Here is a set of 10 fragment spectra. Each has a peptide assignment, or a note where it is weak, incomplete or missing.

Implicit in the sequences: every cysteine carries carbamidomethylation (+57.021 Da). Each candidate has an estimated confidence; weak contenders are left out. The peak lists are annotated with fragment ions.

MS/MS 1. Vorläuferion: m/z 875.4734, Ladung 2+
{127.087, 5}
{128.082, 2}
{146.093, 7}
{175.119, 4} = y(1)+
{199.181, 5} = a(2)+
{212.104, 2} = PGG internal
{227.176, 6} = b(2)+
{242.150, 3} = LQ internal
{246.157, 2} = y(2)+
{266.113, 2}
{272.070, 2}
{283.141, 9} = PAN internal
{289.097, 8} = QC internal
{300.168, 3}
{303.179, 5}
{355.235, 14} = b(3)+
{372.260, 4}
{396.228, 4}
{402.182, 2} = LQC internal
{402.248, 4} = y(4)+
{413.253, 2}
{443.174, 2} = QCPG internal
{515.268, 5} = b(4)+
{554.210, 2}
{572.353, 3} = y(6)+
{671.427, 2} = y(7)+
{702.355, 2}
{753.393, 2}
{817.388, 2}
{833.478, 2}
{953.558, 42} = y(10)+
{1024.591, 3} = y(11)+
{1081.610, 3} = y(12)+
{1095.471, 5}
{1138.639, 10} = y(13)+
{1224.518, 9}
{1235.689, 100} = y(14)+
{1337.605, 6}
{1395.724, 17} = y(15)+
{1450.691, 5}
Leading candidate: LLQCPGGAPANVAVGVAR (0.99)
Chemical formula: C75H128N24O22S | Mass error: -1.9 ppm | Order taken from the database: P9-N11, A13-V14, G15-V16

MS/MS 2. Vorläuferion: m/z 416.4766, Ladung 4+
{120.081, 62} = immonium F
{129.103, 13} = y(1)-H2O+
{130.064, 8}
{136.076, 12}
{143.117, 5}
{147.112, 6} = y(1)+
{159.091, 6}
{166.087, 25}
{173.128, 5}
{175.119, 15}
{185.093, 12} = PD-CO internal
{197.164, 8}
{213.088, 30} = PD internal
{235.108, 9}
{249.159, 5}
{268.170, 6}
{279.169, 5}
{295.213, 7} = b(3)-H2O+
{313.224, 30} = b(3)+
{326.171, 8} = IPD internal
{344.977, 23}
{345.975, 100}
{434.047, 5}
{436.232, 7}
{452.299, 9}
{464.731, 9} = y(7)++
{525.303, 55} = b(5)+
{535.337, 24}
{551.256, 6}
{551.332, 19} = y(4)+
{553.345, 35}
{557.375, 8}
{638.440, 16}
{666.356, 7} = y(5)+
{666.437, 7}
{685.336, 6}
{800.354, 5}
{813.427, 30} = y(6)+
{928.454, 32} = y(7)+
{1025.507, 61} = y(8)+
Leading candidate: KAIPDLPDFDTFRK (0.99)
Chemical formula: C77H119N19O22 | Mass error: -0.2 ppm | Order taken from the database: K1-I3, P4-D5, T11-R13

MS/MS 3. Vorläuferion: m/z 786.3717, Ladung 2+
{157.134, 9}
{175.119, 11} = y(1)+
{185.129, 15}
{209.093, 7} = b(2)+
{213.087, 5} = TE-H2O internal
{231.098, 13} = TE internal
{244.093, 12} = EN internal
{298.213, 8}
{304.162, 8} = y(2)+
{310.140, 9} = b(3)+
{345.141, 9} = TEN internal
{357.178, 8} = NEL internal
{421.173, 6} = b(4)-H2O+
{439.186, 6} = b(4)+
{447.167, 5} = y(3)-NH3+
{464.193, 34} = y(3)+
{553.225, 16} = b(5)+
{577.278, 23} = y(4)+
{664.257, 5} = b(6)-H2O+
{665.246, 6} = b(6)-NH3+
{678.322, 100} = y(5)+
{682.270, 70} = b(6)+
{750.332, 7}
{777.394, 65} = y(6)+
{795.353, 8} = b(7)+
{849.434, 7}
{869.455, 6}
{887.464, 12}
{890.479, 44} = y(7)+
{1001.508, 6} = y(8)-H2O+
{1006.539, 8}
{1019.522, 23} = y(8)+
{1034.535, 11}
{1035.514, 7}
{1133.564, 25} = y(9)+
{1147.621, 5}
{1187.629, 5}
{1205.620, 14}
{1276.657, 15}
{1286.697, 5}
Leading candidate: (-17.03)-QPTENELVTLCER (0.99)
Chemical formula: C65H106N18O25S | Mass error: -0.6 ppm | Organism: Enterobacter cloacae | Order taken from the database: Q1-P2

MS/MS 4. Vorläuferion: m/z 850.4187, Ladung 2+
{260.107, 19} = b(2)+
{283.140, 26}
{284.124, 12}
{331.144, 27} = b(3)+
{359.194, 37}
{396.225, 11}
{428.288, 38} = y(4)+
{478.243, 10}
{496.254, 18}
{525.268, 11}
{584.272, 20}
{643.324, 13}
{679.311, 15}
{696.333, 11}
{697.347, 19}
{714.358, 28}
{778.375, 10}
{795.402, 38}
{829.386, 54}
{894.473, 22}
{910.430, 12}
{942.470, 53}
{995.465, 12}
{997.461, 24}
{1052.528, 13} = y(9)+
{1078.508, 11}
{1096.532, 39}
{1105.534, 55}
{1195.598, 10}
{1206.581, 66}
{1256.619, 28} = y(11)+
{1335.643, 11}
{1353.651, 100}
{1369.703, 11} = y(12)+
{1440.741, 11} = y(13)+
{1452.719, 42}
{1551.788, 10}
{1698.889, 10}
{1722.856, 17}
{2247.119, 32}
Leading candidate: MQALGFCFSMVPAIK (0.90)
Chemical formula: C77H122N18O19S3 | Mass error: -4.0 ppm | Order taken from the database: M1-Q2, G5-F6, C7-V11, P12-K15

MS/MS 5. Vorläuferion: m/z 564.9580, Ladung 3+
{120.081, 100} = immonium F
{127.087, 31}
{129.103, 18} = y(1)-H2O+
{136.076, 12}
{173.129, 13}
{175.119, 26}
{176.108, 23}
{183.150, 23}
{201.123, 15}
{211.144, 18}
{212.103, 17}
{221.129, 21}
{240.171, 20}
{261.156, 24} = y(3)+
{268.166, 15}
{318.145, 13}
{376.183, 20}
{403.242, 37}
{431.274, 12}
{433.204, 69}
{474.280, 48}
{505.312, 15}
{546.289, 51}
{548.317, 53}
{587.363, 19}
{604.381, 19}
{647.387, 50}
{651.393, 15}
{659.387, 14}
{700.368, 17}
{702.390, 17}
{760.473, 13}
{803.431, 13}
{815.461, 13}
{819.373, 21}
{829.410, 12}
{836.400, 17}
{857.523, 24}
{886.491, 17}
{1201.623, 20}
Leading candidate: AGVTSEM(+15.99)APALVAAFGGK (0.55); or MAGERMTSIEIWLR (0.05); or none of these (0.40)
More than one sequence is compatible with the scan.

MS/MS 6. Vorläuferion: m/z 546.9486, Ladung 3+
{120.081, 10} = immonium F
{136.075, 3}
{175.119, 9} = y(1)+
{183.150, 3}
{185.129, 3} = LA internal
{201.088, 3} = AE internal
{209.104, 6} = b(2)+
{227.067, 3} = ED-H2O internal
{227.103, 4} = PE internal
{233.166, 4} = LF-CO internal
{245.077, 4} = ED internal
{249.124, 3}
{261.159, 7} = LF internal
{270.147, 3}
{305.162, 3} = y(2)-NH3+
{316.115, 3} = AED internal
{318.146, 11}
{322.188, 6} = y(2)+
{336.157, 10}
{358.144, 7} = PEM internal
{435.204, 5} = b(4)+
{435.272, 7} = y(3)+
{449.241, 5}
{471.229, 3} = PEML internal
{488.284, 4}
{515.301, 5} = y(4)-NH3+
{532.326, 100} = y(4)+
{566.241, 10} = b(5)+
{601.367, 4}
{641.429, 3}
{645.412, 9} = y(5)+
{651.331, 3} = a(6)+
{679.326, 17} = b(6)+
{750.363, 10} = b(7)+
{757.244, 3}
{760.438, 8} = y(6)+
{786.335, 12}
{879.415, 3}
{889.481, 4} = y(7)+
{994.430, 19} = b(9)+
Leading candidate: AHPEMLAEDIPLFR (0.99)
Chemical formula: C74H115N19O21S | Mass error: +0.2 ppm | Organism: Enterobacter cloacae | Order taken from the database: A1-H2, P3-E4

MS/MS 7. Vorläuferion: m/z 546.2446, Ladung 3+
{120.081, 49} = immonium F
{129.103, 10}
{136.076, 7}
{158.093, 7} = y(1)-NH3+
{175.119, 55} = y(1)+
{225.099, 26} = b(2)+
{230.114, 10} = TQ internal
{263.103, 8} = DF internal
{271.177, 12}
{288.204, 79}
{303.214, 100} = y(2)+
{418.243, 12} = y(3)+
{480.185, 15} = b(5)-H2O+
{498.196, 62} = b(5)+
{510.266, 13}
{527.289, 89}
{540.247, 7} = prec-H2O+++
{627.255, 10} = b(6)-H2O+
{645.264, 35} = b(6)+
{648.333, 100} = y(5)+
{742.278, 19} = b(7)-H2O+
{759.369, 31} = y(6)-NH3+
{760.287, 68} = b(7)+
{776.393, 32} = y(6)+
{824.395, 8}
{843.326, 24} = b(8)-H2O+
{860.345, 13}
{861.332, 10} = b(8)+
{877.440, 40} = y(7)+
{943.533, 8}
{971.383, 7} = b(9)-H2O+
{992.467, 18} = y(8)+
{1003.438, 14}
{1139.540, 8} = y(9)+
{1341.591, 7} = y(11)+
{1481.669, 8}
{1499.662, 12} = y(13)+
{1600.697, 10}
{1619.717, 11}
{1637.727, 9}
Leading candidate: HSASDFDTQTEDKR (0.99)
Chemical formula: C66H101N21O28 | Mass error: -0.3 ppm | Order taken from the database: S4-D5, T10-E11

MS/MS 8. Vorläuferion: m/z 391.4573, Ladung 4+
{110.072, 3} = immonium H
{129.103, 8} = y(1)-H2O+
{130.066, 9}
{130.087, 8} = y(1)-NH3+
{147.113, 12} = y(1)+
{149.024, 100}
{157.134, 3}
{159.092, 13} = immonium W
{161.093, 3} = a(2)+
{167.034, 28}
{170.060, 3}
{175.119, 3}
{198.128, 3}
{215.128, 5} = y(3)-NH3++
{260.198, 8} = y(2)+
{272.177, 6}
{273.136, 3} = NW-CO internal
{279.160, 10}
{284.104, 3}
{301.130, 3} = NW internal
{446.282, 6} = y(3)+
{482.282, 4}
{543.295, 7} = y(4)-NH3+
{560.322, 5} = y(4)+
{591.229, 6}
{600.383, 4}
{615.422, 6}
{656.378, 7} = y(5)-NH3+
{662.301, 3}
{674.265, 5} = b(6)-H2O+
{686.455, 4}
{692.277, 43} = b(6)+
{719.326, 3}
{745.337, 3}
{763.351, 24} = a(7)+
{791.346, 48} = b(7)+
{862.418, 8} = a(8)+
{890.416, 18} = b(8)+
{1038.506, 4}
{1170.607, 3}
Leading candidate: TSNHHDVVLNWLK (0.99)
Chemical formula: C70H107N21O20 | Mass error: -0.0 ppm | Order taken from the database: T1-D6

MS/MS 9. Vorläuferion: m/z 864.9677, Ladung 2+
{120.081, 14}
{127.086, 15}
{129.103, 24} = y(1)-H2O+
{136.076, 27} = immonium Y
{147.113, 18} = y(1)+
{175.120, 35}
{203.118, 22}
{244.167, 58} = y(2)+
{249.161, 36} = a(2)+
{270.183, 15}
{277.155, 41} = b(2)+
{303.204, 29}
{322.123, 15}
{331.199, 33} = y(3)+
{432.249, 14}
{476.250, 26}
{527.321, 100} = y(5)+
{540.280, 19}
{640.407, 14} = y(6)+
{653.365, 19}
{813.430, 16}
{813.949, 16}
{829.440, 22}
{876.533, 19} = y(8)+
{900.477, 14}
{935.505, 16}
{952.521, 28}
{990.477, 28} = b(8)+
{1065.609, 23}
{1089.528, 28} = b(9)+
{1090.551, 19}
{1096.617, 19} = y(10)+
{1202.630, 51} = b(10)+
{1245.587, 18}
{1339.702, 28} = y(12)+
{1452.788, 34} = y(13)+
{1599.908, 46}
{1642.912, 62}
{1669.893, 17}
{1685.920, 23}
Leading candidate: YLLDQGYHVIPVSPK (0.99)
Chemical formula: C82H125N19O22 | Mass error: -2.2 ppm | Order taken from the database: Y1-L2, D4-Q5, G6-Y7, P11-V12

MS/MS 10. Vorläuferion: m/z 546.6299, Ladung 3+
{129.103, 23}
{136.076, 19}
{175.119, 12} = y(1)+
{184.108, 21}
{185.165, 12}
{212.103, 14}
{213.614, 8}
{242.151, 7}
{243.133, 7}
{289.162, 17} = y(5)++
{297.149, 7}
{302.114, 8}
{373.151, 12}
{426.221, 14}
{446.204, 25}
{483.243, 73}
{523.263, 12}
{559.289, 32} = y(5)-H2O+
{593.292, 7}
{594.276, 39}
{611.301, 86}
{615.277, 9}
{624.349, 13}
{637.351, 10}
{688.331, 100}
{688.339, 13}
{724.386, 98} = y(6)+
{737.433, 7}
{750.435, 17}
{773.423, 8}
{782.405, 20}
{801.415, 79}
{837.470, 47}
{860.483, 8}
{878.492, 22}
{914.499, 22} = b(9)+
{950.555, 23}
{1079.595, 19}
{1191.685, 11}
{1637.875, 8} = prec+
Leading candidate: SVSGNNKVKFFPASR (0.60); or none of these (0.40)

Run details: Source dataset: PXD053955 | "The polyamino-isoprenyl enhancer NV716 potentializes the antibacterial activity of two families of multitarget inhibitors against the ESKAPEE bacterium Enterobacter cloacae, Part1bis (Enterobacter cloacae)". Material from Enterobacter cloacae was analysed. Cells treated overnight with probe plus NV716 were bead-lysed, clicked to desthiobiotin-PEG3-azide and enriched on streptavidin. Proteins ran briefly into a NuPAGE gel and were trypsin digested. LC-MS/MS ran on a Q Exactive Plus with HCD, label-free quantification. For digestion, trypsin was used. Acquisition instrument: Q Exactive Plus. Processing: isotope clusters collapsed and converted to charge 1; other peaks left as measured.